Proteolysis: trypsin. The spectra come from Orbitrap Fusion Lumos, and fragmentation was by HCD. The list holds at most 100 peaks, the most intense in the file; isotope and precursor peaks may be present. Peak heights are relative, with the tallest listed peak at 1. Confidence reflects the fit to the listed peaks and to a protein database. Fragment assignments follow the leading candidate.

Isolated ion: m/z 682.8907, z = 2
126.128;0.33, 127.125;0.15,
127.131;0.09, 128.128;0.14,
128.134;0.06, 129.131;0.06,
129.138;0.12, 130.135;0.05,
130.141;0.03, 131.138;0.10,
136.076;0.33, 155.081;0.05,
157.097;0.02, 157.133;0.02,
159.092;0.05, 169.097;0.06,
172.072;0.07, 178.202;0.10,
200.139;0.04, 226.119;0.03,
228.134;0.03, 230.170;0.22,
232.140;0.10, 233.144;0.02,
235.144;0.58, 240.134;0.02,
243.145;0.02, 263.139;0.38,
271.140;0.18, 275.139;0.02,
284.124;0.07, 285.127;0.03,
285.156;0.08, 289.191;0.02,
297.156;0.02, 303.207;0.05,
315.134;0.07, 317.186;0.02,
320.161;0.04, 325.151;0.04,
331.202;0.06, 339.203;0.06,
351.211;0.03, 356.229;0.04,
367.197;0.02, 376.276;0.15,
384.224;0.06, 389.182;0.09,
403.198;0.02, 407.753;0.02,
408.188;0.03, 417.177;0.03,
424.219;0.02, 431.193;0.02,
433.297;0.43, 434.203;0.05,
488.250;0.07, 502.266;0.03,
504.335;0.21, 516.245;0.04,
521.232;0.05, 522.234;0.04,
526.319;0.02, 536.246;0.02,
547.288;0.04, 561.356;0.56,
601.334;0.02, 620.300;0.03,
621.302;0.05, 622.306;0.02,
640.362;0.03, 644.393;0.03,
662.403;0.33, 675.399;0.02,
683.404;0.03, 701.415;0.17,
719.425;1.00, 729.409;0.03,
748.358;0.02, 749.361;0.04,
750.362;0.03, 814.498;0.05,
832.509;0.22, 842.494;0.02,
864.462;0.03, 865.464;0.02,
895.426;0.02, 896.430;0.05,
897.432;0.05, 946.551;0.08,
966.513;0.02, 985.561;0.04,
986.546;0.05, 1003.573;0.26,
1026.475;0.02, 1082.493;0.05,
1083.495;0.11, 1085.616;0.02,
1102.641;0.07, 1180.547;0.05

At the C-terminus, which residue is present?
The residue is lysine (K).

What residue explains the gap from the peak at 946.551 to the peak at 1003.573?
The peaks are 57.022 apart, matching glycine (G) with residue mass 57.021.

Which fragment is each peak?
126.128: reporter ion, 127.125: reporter ion, 127.131: reporter ion, 128.128: reporter ion, 128.134: reporter ion, 129.131: reporter ion, 129.138: reporter ion, 130.135: reporter ion, 130.141: reporter ion, 131.138: reporter ion, 136.076: immonium Y, 157.097: int VG, 172.072: int GN, 200.139: int NL-28, 228.134: int NL, 230.170: intact tag, 235.144: a2, 263.139: b2, 271.140: int VGN, 285.156: int GNL, 320.161: int YVG, 351.211: y6-18^2, 376.276: y1, 384.224: int VGNL, 407.753: y7-18^2, 433.297: y2, 434.203: int YVGN, 504.335: y3, 516.245: b5-17, 561.356: y4, 644.393: y5-18, 662.403: y5, 701.415: y6-18, 719.425: y6, 814.498: y7-18, 832.509: y7, 946.551: y8, 985.561: y9-18, 986.546: y9-17, 1003.573: y9, 1085.616: y10-17, 1102.641: y10

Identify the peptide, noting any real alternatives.
VYVGNLGTGAGK[+229.1629], 0.99

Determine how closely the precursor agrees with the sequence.
The calculated m/z is 682.8904, so the error is +0.4 ppm.

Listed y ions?
y1, y2, y3, y4, y5, y6, y7, y8, y9 and y10.

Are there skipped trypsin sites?
Missed sites: 0.